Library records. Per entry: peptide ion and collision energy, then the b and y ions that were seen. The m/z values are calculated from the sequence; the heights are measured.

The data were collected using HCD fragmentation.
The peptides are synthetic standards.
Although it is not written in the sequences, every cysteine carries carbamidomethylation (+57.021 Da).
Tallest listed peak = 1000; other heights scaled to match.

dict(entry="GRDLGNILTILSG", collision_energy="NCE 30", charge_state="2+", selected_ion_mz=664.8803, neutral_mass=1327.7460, peaks={163.071: (473, "y2"), 276.155: (378, "y3"), 329.157: (27, "b3"), 363.698: (189, "b7^2"), 389.239: (54, "y4"), 420.240: (243, "b8^2"), 442.241: (41, "b4"), 470.764: (716, "b9^2"), 490.287: (41, "y5"), 499.262: (14, "b5"), 527.306: (149, "b10^2"), 583.848: (54, "b11^2"), 613.305: (203, "b6"), 627.364: (95, "b12^2"), 726.389: (514, "b7"), 839.473: (487, "b8"), 940.521: (852, "b9"), 1053.605: (1000, "b10"), 1166.689: (230, "b11")})

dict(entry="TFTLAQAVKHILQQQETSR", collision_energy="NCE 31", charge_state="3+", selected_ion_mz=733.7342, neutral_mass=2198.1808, peaks={175.119: (110, "y1"), 249.123: (640, "b2"), 262.151: (30, "y2"), 350.171: (370, "b3"), 363.199: (100, "y3"), 463.255: (50, "b4"), 492.241: (80, "y4"), 534.292: (20, "b5"), 549.309: (30, "b10^2"), 605.851: (50, "b11^2"), 620.300: (290, "y5"), 684.373: (230, "y11^2"), 733.388: (60, "b7"), 733.907: (200, "y12^2"), 748.358: (220, "y6"), 769.426: (390, "y13^2"), 833.455: (420, "y14^2"), 868.974: (910, "y15^2"), 876.417: (380, "y7"), 925.516: (500, "y16^2"), 976.040: (1000, "y17^2"), 989.501: (460, "y8"), 1102.585: (160, "y9"), 1239.644: (250, "y10"), 1367.739: (70, "y11")})

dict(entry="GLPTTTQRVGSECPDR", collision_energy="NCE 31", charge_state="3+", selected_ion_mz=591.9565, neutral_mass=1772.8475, peaks={171.113: (207, "b2"), 175.119: (122, "y1"), 387.199: (24, "y3"), 538.251: (37, "y9^2"), 547.229: (49, "y4"), 602.280: (73, "y10^2"), 652.804: (244, "y11^2"), 694.335: (49, "b13^2"), 703.328: (817, "y12^2"), 753.852: (890, "y13^2"), 802.378: (1000, "y14^2"), 820.325: (37, "y7")})

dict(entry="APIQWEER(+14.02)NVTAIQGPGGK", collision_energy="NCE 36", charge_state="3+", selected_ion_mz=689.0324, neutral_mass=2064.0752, peaks={147.113: (90, "y1"), 169.097: (660, "b2"), 204.134: (170, "y2"), 261.156: (90, "y3"), 282.181: (110, "b3"), 358.208: (690, "y4"), 410.240: (80, "b4"), 415.230: (950, "y5"), 543.289: (230, "y6"), 569.786: (110, "b9^2"), 606.346: (50, "y12^2"), 619.320: (50, "b10^2"), 656.373: (190, "y7"), 669.844: (80, "b11^2"), 670.868: (210, "y13^2"), 705.362: (30, "b12^2"), 725.362: (20, "b6"), 727.410: (190, "y8"), 735.389: (300, "y14^2"), 828.429: (1000, "y15^2"), 892.458: (850, "y16^2"), 927.526: (80, "y10"), 931.481: (90, "b17^2"), 949.000: (490, "y17^2"), 997.526: (50, "y18^2"), 1041.569: (90, "y11"), 1409.717: (60, "b12")})

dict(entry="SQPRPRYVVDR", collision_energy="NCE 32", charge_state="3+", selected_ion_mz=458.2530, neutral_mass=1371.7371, peaks={175.119: (938, "y1"), 216.098: (469, "b2"), 361.706: (188, "b6^2"), 389.214: (125, "y3"), 443.238: (62, "b7^2"), 452.754: (375, "y7^2"), 469.252: (62, "b4"), 488.283: (94, "y4"), 492.772: (156, "b8^2"), 530.804: (62, "y8^2"), 542.307: (94, "b9^2"), 579.331: (250, "y9^2"), 599.820: (1000, "b10^2"), 651.346: (156, "y5"), 984.537: (62, "b8")})

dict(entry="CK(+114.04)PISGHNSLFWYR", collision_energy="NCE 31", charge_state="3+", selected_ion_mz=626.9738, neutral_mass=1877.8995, peaks={175.119: (70, "y1"), 338.182: (50, "y2"), 403.176: (160, "b2"), 447.716: (40, "b7^2"), 493.248: (10, "y7^2"), 504.738: (40, "b8^2"), 524.262: (100, "y3"), 548.254: (40, "b9^2"), 561.778: (90, "y8^2"), 590.288: (40, "y9^2"), 604.796: (20, "b10^2"), 613.313: (20, "b4"), 633.804: (270, "y10^2"), 671.330: (200, "y4"), 678.330: (20, "b11^2"), 690.346: (70, "y11^2"), 738.873: (1000, "y12^2"), 757.366: (30, "b6"), 784.414: (110, "y5"), 859.942: (20, "y13^2"), 871.446: (220, "y6"), 894.425: (10, "b7"), 985.489: (270, "y7"), 1122.548: (40, "y8"), 1179.569: (40, "y9"), 1266.601: (100, "y10")})

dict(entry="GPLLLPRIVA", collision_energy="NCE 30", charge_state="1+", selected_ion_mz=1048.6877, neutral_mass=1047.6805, peaks={268.166: (490, "b3"), 381.250: (710, "b4"), 494.334: (370, "b5"), 555.361: (1000, "y5"), 668.445: (100, "y6"), 747.488: (640, "b7"), 781.529: (130, "y7"), 860.572: (170, "b8"), 959.640: (420, "b9")})